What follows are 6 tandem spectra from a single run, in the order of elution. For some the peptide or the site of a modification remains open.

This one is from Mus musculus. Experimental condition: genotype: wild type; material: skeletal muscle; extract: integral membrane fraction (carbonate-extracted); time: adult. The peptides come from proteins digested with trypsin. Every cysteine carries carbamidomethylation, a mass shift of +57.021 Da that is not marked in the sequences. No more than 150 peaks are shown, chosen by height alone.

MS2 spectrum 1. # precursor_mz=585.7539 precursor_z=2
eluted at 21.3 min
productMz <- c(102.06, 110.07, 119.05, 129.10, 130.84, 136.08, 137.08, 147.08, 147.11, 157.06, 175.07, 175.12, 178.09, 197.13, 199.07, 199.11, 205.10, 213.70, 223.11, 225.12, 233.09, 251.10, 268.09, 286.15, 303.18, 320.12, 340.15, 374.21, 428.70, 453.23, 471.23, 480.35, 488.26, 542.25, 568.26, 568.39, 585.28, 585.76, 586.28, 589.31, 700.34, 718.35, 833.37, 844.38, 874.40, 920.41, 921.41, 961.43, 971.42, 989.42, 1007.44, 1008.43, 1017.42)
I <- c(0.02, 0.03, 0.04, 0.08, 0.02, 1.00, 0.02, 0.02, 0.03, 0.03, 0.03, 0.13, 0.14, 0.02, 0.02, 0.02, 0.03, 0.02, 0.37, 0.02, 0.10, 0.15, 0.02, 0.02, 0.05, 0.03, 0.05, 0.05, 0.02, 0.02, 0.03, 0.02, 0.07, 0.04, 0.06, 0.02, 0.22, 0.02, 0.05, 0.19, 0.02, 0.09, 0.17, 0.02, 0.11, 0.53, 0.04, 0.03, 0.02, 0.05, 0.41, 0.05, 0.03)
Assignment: YSSS(+27.99)ETNAQR (prob. 0.90)
Formula: C46H71N15O21 | Precursor mass error: -1.4 ppm | Neutral mass: 1169.493 Da
Ion assignments:
ion	m/z
imm(Y)	136.08
y8	920.41
y9	1007.44
a2	223.11
y5	589.31
y7	833.37
b2	251.10
y1	175.12
b2-H2O	233.09
y6	718.35
y4	488.26
y3	374.21
y2	303.18
y9-H2O	989.42
y8 M+1	921.41
b3-H2O	320.12
internal SS-H2O	157.06
y4-NH3	471.23
internal SS	175.07
internal SS-CO	147.08
imm(E)	102.06
y6-H2O	700.34
parent(2+)	585.76
y2-NH3	286.15
imm(Y) M+1	137.08

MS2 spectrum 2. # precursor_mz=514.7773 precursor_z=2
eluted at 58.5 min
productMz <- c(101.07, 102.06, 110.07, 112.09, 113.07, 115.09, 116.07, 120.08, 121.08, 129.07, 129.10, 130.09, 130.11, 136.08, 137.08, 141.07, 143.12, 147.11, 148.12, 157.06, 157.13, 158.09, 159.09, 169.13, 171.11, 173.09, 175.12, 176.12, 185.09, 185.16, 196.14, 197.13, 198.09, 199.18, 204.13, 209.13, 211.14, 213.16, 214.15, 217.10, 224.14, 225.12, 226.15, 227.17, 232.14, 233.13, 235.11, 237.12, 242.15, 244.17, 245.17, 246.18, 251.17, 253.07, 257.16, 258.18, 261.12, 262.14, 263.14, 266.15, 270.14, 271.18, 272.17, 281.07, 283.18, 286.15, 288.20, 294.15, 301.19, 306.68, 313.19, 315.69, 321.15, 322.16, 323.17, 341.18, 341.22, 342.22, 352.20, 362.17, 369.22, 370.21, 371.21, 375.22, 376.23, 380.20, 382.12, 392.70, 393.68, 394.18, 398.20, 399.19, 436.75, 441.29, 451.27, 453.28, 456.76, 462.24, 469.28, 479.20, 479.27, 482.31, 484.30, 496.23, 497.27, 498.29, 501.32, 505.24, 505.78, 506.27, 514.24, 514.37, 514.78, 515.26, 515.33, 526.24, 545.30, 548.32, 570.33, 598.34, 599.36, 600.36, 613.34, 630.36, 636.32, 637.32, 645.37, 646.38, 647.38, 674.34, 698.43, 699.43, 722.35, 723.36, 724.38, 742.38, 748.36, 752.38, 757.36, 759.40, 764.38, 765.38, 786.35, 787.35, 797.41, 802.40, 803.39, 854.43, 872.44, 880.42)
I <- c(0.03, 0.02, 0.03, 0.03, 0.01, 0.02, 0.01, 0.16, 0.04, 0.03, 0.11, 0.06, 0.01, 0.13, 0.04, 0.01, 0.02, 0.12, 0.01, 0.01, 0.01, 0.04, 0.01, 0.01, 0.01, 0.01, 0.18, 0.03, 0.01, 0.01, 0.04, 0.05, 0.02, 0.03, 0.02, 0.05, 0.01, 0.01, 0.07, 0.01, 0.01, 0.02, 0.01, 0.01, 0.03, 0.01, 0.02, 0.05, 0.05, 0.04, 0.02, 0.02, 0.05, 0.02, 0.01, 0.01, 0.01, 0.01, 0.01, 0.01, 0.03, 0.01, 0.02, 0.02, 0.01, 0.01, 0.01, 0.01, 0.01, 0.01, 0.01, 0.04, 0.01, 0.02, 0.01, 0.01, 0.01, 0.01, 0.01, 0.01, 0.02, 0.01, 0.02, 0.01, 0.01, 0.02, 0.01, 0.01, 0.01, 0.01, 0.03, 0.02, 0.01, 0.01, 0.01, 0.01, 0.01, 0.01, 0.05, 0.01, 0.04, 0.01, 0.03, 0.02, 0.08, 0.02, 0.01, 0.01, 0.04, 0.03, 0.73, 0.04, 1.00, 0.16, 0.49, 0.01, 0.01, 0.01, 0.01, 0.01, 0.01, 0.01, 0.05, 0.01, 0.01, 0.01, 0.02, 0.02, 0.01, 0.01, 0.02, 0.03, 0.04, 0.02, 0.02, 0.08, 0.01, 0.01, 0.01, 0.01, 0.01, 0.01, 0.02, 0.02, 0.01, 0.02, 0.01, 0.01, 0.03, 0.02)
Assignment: (+27.99)-QIEELRGR (prob. 0.90)
Formula: C42H73N15O15 | Precursor mass error: -1.0 ppm | Neutral mass: 1027.540 Da
Ion assignments:
ion	m/z
parent(2+)	514.78
y1	175.12
y6-NH3	742.38
y4(2+)	251.17
y5-NH3	613.34
a2	242.15
y5(2+)	315.69
parent-H2O(2+)	505.78
y1-NH3	158.09
b2	270.14
a1	129.07
imm(R-NH3)	112.09
parent-NH3(2+)	506.27
y4-NH3	484.30
imm(Q)	101.07
y2	232.14
y1 M+1	176.12
y3-NH3	371.21
imm(E)	102.06
b3	399.19
y7(2+)	436.75
b1	157.06
y1-NH3 M+1	159.09
b6	797.41
y5-H2O(2+)	306.68
y5	630.36

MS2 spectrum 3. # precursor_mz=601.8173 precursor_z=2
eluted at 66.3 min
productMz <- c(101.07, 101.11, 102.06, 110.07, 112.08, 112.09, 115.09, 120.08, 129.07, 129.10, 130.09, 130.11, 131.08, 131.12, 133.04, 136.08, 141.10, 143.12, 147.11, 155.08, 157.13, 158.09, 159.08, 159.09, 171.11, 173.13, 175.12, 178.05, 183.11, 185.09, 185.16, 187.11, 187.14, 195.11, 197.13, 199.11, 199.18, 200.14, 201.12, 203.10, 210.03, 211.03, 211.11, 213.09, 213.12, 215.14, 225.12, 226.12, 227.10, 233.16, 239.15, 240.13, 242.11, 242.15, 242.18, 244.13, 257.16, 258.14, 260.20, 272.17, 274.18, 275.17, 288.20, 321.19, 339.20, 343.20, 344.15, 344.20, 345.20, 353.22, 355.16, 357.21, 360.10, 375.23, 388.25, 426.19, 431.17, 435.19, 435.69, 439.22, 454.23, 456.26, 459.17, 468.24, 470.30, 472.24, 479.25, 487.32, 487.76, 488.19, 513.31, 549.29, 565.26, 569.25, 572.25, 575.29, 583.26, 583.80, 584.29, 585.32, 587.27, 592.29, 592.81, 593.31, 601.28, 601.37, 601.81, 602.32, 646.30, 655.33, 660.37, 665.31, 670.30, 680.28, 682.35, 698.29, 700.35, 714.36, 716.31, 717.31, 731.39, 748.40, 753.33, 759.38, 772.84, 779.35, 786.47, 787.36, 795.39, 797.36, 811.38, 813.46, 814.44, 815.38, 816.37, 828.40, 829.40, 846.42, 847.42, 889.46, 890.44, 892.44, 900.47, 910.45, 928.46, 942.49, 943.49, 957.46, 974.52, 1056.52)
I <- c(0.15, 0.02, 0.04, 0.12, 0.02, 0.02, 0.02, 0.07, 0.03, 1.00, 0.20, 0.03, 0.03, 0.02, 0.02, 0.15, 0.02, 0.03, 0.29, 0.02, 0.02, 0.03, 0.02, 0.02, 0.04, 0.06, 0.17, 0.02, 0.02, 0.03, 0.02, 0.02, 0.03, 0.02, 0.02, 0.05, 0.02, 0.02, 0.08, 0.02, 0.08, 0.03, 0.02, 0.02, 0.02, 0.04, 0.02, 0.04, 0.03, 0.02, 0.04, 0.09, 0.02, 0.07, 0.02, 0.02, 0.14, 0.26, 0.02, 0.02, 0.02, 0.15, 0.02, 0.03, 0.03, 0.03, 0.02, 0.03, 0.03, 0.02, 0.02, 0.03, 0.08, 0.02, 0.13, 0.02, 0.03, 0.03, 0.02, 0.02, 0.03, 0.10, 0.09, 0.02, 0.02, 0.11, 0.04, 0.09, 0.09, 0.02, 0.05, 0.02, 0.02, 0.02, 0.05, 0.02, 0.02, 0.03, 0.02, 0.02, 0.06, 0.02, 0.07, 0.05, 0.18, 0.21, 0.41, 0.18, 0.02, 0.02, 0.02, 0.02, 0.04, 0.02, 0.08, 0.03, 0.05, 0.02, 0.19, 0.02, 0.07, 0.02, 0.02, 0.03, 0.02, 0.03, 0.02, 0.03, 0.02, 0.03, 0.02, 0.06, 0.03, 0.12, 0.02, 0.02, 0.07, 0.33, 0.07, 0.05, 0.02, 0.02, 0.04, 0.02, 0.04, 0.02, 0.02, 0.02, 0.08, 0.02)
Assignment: (+27.99)-SLKDEDVLQK (prob. 0.85)
Formula: C51H87N13O20 | Precursor mass error: +0.8 ppm | Neutral mass: 1201.620 Da
Ion assignments:
ion	m/z
y1-H2O	129.10
parent(2+)	601.81
y7	846.42
y1	147.11
y2-NH3	258.14
y1-NH3	130.09
b6	716.31
parent(2+) M+1	602.32
y2	275.17
imm(Q)	101.07
y2-H2O	257.16
y3	388.25
b7	815.38
b4	472.24
y4	487.32
internal DEDV	459.17
y8(2+)	487.76
y8	974.52
internal DED	360.10
a2	201.12
y7-NH3	829.40
parent-H2O(2+)	592.81
y6	731.39
y7 M+1	847.42
parent-H2O(2+) M+1	593.31
b8	928.46
y8-NH3(2+)	479.25
imm(E)	102.06
a8	900.47
b7-H2O	797.36
b4-H2O	454.23
b3	357.21
y1-H2O M+1	130.11
b3-H2O	339.20
b8-H2O	910.45
y6-NH3	714.36
b9	1056.52
b2-H2O	211.11
y7-H2O	828.40
b6 M+1	717.31
y4-NH3	470.30
imm(K)	101.11
y5-NH3	585.32

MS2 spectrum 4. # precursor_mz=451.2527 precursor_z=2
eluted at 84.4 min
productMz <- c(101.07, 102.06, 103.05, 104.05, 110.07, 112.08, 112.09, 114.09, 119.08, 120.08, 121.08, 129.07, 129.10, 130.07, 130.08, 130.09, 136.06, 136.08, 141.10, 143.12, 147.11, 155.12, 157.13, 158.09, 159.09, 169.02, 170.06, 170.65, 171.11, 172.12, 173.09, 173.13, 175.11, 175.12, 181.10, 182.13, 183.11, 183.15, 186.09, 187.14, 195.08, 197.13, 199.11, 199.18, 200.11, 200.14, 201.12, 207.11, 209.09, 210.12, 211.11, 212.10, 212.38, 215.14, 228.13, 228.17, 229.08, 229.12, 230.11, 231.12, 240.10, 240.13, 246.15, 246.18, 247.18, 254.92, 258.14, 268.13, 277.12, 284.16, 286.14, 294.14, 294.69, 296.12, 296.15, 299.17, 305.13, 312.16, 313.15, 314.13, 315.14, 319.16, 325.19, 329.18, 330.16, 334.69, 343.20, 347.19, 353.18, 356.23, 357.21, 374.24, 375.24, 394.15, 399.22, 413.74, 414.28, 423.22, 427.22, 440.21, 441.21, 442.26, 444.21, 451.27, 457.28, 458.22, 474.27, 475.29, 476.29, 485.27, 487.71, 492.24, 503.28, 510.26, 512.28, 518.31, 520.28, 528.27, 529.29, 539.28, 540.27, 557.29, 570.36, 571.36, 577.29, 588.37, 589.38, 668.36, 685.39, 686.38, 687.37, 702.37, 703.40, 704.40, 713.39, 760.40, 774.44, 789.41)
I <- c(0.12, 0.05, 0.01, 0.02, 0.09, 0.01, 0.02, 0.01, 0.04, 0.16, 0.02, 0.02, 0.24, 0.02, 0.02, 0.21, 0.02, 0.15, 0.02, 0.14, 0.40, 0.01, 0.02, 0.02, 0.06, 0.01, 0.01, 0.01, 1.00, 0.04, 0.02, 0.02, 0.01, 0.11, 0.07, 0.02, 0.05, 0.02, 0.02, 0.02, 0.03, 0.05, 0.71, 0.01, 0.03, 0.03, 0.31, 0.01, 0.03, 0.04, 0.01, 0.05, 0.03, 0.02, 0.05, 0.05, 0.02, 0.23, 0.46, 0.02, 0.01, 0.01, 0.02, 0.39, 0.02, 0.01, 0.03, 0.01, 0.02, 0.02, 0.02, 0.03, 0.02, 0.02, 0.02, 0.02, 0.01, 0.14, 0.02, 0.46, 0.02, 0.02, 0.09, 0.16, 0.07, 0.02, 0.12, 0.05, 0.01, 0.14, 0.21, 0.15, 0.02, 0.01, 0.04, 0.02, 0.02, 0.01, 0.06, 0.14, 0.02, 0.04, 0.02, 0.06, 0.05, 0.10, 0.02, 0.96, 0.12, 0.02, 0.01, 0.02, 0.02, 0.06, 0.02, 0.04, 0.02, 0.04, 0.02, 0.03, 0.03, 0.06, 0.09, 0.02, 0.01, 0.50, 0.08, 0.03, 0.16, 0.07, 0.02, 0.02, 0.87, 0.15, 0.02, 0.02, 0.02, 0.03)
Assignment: (+27.99)-GIDLTQVK (prob. 0.90)
Formula: C39H68N10O14 | Precursor mass error: -0.9 ppm | Neutral mass: 900.491 Da
Ion assignments:
ion	m/z
a2	171.11
y4	475.29
y6	703.40
b2	199.11
y5	588.37
b3	314.13
internal TQ	230.11
y1	147.11
y2	246.18
internal ID-CO	201.12
y1-H2O	129.10
internal ID	229.12
y3-NH3	357.21
y1-NH3	130.09
internal TQV	329.18
y6-H2O	685.39
y3	374.24
y6 M+1	704.40
y3-H2O	356.23
internal DLT-H2O	312.16
y4 M+1	476.29
y6-H2O(2+)	343.20
imm(Q)	101.07
y5-H2O	570.36
y5 M+1	589.38
internal DLT	330.16
b2-H2O	181.10
y6-NH3	686.38
b4	427.22
b5-H2O	510.26
internal QV	228.13
internal TQ-H2O	212.10
y4-H2O	457.28
y2-H2O	228.17
internal LT-H2O	197.13
b5	528.27
a2 M+1	172.12
a4	399.22
internal QV-CO	200.14
b2 M+1	200.11
internal LT-CO	187.14
internal TQ M+1	231.12
a3	286.14
internal LT	215.14
y2 M+1	247.18
y5-H2O M+1	571.36
y3 M+1	375.24
b3 M+1	315.14
y5(2+)	294.69

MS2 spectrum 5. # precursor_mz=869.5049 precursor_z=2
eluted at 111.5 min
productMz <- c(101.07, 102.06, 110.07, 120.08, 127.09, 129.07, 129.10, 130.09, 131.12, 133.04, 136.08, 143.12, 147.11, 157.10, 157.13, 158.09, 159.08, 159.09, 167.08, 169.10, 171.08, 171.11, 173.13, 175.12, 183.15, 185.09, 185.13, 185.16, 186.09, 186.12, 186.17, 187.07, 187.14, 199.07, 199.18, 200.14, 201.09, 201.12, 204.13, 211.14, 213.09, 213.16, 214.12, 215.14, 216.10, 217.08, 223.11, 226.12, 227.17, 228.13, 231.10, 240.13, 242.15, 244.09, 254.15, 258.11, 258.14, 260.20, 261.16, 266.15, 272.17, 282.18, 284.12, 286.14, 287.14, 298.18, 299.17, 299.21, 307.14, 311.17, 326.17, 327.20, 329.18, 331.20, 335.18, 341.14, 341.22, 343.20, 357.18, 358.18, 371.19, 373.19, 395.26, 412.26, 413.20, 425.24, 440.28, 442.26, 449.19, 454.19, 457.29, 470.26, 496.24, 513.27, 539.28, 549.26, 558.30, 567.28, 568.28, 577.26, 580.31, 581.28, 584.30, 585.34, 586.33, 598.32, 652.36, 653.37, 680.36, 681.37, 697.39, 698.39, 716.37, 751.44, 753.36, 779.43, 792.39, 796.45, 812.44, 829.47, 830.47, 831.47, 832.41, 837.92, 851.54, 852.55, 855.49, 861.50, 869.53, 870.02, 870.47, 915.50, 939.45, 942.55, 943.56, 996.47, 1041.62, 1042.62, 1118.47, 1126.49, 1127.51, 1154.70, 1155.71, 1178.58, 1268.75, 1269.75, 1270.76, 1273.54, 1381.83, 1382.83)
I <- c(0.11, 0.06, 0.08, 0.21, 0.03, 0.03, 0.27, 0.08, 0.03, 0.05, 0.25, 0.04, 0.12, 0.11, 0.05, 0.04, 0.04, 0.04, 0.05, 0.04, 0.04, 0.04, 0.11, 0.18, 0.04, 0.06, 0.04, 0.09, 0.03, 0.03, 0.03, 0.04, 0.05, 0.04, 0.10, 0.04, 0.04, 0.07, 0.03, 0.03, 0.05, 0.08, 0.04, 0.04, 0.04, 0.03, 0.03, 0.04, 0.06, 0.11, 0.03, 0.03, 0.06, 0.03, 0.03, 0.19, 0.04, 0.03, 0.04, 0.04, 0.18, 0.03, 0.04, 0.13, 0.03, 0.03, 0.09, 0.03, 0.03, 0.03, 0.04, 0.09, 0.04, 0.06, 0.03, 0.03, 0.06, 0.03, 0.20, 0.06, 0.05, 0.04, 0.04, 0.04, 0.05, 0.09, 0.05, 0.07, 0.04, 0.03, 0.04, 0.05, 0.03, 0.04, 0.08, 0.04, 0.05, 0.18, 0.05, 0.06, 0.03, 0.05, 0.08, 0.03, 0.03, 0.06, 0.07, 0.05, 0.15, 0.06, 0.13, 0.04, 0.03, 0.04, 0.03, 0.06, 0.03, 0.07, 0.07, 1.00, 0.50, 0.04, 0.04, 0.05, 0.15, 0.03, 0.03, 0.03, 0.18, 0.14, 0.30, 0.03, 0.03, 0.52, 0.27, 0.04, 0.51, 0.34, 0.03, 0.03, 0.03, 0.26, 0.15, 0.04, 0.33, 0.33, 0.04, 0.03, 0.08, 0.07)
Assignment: VGEALNLVIPFQGKPR (prob. 0.99)
Formula: C80H132N22O21 | Precursor mass error: +0.9 ppm | Neutral mass: 1736.995 Da
Ion assignments:
ion	m/z
y7	829.47
y8	942.55
y9	1041.62
y7 M+1	830.47
y9 M+1	1042.62
y11	1268.75
y11 M+1	1269.75
y8 M+1	943.56
a2	129.10
y10	1154.70
imm(F)	120.08
b4	357.18
internal GEA	258.11
y2	272.17
y1	175.12
b6-NH3	567.28
y10 M+1	1155.71
b7-NH3	680.36
b3	286.14
b7	697.39
imm(Q)	101.07
b2	157.10
internal LN	228.13
internal ALN	299.17
internal NLV	327.20
internal LV-CO	185.16
y12	1381.83
internal LV	213.16
b6	584.30
y7-NH3	812.44
y12 M+1	1382.83
a5	442.26
b8	796.45
imm(E)	102.06
internal LNL	341.22
b7-NH3 M+1	681.37
b8-NH3	779.43
b4 M+1	358.18
b5	470.26
internal GEAL	371.19
internal AL-CO	157.13
internal PFQGK	558.30
internal LNLV	440.28
b6-NH3 M+1	568.28
y7 M+2	831.47
y1-NH3	158.09
internal LN-CO	200.14
internal GE-CO	159.08
internal EA	201.09
internal IP-CO	183.15
internal ALNL	412.26
y11 M+2	1270.76
internal GE	187.07
a4	329.18
y4	457.29
internal PFQ	373.19
internal AL	185.13
internal IP	211.14
y5	585.34
internal QG	186.09
internal GK	186.12

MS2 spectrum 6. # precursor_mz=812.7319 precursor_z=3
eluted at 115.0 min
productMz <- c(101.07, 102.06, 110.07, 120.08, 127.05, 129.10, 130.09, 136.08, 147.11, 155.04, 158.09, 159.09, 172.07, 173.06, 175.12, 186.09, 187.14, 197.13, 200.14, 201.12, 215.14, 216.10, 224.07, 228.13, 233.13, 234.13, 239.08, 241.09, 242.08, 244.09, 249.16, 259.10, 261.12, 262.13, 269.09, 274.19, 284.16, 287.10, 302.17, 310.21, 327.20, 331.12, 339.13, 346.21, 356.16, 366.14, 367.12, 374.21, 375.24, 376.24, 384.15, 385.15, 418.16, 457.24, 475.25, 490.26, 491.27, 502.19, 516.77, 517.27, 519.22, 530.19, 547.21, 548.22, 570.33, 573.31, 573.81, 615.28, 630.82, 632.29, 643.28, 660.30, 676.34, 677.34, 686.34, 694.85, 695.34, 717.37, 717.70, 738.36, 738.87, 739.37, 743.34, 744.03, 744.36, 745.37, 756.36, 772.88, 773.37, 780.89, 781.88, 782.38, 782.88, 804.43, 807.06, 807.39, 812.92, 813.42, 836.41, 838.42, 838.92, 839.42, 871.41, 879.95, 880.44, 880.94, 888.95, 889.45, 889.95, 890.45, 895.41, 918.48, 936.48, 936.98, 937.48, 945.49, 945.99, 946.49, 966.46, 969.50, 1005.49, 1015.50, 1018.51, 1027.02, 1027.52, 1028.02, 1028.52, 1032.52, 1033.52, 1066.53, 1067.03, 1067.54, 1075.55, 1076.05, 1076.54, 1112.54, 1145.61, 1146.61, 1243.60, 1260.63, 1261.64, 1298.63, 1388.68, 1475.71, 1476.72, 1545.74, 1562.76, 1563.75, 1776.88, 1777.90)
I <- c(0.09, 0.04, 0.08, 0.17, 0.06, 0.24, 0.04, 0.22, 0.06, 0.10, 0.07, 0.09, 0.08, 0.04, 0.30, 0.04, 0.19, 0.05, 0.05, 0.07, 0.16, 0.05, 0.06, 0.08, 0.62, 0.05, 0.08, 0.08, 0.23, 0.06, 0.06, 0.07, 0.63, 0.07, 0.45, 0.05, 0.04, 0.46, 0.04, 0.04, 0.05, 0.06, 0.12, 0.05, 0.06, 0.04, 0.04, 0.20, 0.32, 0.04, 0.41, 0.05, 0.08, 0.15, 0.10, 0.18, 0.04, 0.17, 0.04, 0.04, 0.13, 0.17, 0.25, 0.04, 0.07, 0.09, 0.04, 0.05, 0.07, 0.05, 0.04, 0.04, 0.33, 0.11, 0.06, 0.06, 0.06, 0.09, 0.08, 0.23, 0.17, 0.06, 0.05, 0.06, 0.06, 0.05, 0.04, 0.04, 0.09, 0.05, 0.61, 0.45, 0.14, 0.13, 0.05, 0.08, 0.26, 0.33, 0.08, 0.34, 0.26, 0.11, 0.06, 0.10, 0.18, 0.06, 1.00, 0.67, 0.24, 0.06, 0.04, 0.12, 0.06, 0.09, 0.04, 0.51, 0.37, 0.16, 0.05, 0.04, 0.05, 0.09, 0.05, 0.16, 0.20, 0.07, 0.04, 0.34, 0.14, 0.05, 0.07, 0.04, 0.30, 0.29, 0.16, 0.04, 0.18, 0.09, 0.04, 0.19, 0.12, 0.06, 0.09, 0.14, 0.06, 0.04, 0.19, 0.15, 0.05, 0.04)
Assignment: (+27.99)-SGNPYITLSSQDINNKWDTVR (prob. 0.80) or S(+27.99)GNPYITLSSQDINNKWDTVR (prob. 0.10)
The site of the modification is ambiguous.
Neutral mass: 2435.174 Da
Ion assignments (top candidate):
ion	m/z
y15(2+)	888.95
y15(2+) M+1	889.45
internal PY	261.12
internal PY-CO	233.13
y13(2+)	781.88
y16(2+)	945.49
b3	287.10
y13(2+) M+1	782.38
b3-H2O	269.09
b4	384.15
y16(2+) M+1	945.99
y8	1032.52
y14(2+)	838.42
y5	676.34
y3	375.24
y18(2+)	1075.55
y1	175.12
y18(2+) M+1	1076.05
y14(2+) M+1	838.92
b5	547.21
y15(2+) M+2	889.95
y12(2+)	738.36
imm(Y)	136.08
y17(2+) M+1	1027.52
internal PYI	374.21
internal IT-CO	187.14
y13	1562.76
y10	1260.63
y9	1145.61
y15-NH3(2+)	880.44
y4	490.26
b5-NH3	530.19
y12(2+) M+1	738.87
y17(2+)	1027.02
y16(2+) M+2	946.49
internal IT	215.14
y18(2+) M+2	1076.54
y13 M+1	1563.75
y8 M+1	1033.52
y13(2+) M+2	782.88
y12	1475.71
y6	804.43
a5	519.22
y7	918.48
y10 M+1	1261.64
y5 M+1	677.34
y14(2+) M+2	839.42
internal PYIT	475.25
y15-H2O(2+)	879.95
b2-H2O	155.04
y9(2+)	573.31
y11	1388.68
y16-NH3(2+)	936.98
imm(Q)	101.07
y9 M+1	1146.61
y8-NH3	1015.50
y18(3+)	717.37
y13-NH3(2+)	773.37
imm(W)	159.09
internal SSQD	418.16
y18(3+) M+1	717.70
internal GN	172.07
internal IN	228.13
parent-NH3(3+) M+1	807.39
y18-NH3(2+)	1067.03
internal PY M+1	262.13
y10(2+)	630.82
a3	259.10
y1-NH3	158.09
y17(2+) M+2	1028.02
internal LS	201.12
y16-H2O(2+)	936.48
y15(2+) M+3	890.45
internal SQD	331.12
y12(2+) M+2	739.37
y11(2+)	694.85
y12 M+1	1476.72
internal QD	244.09
y11(2+) M+1	695.34
a4	356.16
y11-NH3(2+)	686.34
y15-NH3(2+) M+1	880.94
internal IN-CO	200.14
y15	1776.88
internal PY-CO M+1	234.13
parent-NH3(3+)	807.06
b7-H2O	743.34
y2	274.19
internal IT-H2O	197.13
internal SQ	216.10
y17-NH3(2+)	1018.51
internal TLS	302.17
y3 M+1	376.24
y15 M+1	1777.90
b5 M+1	548.22
y10-NH3	1243.60
y9(2+) M+1	573.81
b6	660.30
y8(2+)	516.77
b4-H2O	366.14
y4 M+1	491.27
y8(2+) M+1	517.27
internal TLS-H2O	284.16
b4-NH3	367.12
y18-NH3(2+) M+1	1067.54
b2	173.06
y17(2+) M+3	1028.52
y13-NH3	1545.74
y13-H2O(2+)	772.88
y16-NH3(2+) M+1	937.48